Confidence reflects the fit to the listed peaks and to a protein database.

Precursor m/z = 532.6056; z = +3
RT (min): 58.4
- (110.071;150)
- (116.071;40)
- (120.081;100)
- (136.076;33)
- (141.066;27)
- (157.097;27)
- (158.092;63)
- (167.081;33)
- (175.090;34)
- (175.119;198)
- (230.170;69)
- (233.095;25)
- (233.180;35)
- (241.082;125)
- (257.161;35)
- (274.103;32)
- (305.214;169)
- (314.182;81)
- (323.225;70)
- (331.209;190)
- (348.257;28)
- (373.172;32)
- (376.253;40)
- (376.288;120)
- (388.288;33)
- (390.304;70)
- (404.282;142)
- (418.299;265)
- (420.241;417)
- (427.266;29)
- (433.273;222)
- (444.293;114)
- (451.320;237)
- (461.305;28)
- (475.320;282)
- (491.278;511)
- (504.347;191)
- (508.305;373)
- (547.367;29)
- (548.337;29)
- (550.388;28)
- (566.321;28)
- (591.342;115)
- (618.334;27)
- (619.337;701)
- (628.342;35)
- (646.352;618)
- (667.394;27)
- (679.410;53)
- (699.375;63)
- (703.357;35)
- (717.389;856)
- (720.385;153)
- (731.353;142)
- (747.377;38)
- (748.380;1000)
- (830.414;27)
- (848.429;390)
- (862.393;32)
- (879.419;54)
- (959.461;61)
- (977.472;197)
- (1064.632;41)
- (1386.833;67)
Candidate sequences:
#1 [TMTpro]-DAQEMADSLGVR, probability 99%
Elemental formula: C59[13C]7H111N17[15N]2O24S
Calculated monoisotopic mass: 1594.7946 Da
Mass error: +0.3 ppm
Intensity explained: 67%
Bonds covered: 9 of 11
Observed mass: 1594.795 Da
Marked peaks:
- (110.071;150) "?"
- (116.071;40) "?"
- (120.081;100) "?"
- (136.076;33) "?"
- (141.066;27) "?"
- (157.097;27) "int GV"
- (158.092;63) "y1-NH3"
- (167.081;33) "?"
- (175.090;34) "?"
- (175.119;198) "y1"
- (230.170;69) "?"
- (233.095;25) "?"
- (233.180;35) "?"
- (241.082;125) "?"
- (257.161;35) "y2-NH3"
- (274.103;32) "int ADS"
- (305.214;169) "tag ion"
- (314.182;81) "y3-NH3"
- (323.225;70) "?"
- (331.209;190) "y3"
- (348.257;28) "?"
- (373.172;32) "int DSLG"
- (376.253;40) "?"
- (376.288;120) "?"
- (388.288;33) "?"
- (390.304;70) "?"
- (404.282;142) "?"
- (418.299;265) "?"
- (420.241;417) "b1"
- (427.266;29) "y4-NH3"
- (433.273;222) "?"
- (444.293;114) "y4"
- (451.320;237) "?"
- (461.305;28) "?"
- (475.320;282) "?"
- (491.278;511) "b2"
- (504.347;191) "?"
- (508.305;373) "?"
- (547.367;29) "?"
- (548.337;29) "?"
- (550.388;28) "?"
- (566.321;28) "?"
- (591.342;115) "a3"
- (618.334;27) "?"
- (619.337;701) "b3"
- (628.342;35) "y6-H2O"
- (646.352;618) "y6"
- (667.394;27) "?"
- (679.410;53) "?"
- (699.375;63) "y7-H2O"
- (703.357;35) "?"
- (717.389;856) "y7"
- (720.385;153) "a4"
- (731.353;142) "b4-NH3"
- (747.377;38) "?"
- (748.380;1000) "b4"
- (830.414;27) "y8-H2O"
- (848.429;390) "y8"
- (862.393;32) "b5-NH3"
- (879.419;54) "b5"
- (959.461;61) "y9-H2O"
- (977.472;197) "y9"
- (1064.632;41) "?"
- (1386.833;67) "?"

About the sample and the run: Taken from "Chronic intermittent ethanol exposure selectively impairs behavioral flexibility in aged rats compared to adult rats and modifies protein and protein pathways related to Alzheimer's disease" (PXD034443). The origin of the sample is Rattus norvegicus. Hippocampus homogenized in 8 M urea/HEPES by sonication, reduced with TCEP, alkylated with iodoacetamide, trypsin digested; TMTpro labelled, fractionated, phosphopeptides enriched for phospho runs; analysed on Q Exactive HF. Experimental condition: material: hippocampus; time: young adult (8 weeks old at start); tmt mix: ethanol gavage and water gavage rats; fraction: 14. Digestion: trypsin. The instrument in this experiment was Q Exactive HF.